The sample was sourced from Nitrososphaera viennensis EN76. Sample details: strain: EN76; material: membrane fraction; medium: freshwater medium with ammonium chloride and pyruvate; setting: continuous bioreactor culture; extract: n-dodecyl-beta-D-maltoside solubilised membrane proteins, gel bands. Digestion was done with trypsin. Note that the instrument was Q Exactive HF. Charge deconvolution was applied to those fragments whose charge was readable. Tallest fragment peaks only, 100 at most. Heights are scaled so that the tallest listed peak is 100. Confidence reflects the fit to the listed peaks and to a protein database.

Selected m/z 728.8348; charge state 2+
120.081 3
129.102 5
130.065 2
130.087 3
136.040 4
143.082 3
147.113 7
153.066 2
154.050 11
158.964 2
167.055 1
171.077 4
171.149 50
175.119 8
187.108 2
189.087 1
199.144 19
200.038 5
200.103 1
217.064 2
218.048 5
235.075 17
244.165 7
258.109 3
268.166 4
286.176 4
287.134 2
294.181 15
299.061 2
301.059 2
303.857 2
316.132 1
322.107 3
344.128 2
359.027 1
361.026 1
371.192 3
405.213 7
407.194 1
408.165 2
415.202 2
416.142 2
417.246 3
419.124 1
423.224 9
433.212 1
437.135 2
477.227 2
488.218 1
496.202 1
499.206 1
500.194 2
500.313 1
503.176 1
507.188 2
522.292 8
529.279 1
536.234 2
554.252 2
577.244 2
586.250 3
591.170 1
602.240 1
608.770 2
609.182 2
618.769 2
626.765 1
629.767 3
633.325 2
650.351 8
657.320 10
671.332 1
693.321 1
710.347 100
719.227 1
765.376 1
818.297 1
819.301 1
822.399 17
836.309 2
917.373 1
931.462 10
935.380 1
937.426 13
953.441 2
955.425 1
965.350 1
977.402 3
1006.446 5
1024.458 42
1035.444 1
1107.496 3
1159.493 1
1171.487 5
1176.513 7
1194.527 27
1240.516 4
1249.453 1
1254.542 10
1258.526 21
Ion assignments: 147.113 -> y(1) +K; 294.181 -> y(2) +F; 423.224 -> y(3) +E; 522.292 -> y(4) +V; 650.351 -> y(5) +Q; 765.376 -> y(6) +D; 822.399 -> y(7) +G; 937.426 -> y(8) +D; 1024.458 -> y(9) +S; 1171.487 -> y(10) +M(+15.99); 586.250 -> y(10)^2; 1258.526 -> y(11) +S; 629.767 -> y(11)^2; 199.144 -> b(2) +VV; 286.176 -> b(3) +S; 433.212 -> b(4) +M(+15.99); 935.380 -> b(9); 129.102 -> y(1)-18; 130.087 -> y(1)-17; 405.213 -> y(3)-18; 633.325 -> y(5)-17; 1006.446 -> y(9)-18; 1107.496 -> y(10)-64; 554.252 -> y(10)-64^2; 577.244 -> y(10)-18^2; 1194.527 -> y(11)-64; 1240.516 -> y(11)-18; 268.166 -> b(3)-18; 415.202 -> b(4)-18; 917.373 -> b(9)-18; 171.149 -> a(2); 187.108 -> internal-VS; 217.064 -> internal-SM(+15.99)-18; 235.075 -> internal-SM(+15.99); 322.107 -> internal-SM(+15.99)S; 416.142 -> internal-DGDQ; 437.135 -> internal-SM(+15.99)SD; 120.081 -> F immonium
Proposed peptide: VVSM(+15.99)SDGDQVEFK - secure
Chemical formula: C61H97N15O24S; Precursor mass error: -0.1 ppm; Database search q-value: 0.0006; Organism: Nitrososphaera viennensis; Observed mass: 1455.655 Da; Peptide ends: one end was not made by the enzyme